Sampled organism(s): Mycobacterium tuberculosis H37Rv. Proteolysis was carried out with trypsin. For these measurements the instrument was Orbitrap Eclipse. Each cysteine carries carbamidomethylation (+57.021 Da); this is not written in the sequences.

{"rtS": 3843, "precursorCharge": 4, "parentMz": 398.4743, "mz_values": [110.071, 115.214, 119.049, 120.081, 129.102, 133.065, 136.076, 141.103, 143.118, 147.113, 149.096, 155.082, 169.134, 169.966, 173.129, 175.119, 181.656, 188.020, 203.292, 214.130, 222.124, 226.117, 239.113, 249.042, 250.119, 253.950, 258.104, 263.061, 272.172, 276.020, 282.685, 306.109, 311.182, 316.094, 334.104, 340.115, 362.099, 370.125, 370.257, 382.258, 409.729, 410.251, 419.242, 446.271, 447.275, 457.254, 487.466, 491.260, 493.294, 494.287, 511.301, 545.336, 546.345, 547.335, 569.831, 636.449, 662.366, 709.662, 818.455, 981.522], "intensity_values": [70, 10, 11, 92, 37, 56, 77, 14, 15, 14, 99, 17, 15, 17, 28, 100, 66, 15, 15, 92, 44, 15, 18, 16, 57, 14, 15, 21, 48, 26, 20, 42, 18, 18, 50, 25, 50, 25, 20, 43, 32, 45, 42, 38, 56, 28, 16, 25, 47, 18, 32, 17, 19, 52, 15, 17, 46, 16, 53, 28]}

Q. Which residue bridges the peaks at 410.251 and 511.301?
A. Subtraction gives 101.050, which matches the residue mass of threonine (T) (101.048).

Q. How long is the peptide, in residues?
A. Length: 14 residues.

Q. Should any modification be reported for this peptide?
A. No reportable modification.

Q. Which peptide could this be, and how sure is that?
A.
1) RGPVTVYGVDKFPR	99%

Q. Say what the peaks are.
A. 120.081 [immonium F]; 136.076 [immonium Y]; 175.119 [y1]; 214.130 [b2]; 272.172 [y2]; 311.182 [b3]; 382.258 [a4]; 409.729 [y7²⁺]; 410.251 [b4]; 419.242 [y3]; 491.260 [y8²⁺]; 493.294 [b5-H2O]; 511.301 [b5]; 547.335 [y4]; 662.366 [y5]; 818.455 [y7]; 981.522 [y8]

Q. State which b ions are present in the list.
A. b2, b3, b4 and b5.

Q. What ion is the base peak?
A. The m/z 175.119 peak is y1, meaning the last residue (R), charge 1+.

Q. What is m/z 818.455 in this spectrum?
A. Identity of m/z 818.455: y7 - the last 7 residues (GVDKFPR), charge 1+.

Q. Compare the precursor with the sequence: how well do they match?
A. The expected m/z is 398.4742, making the error +0.2 ppm.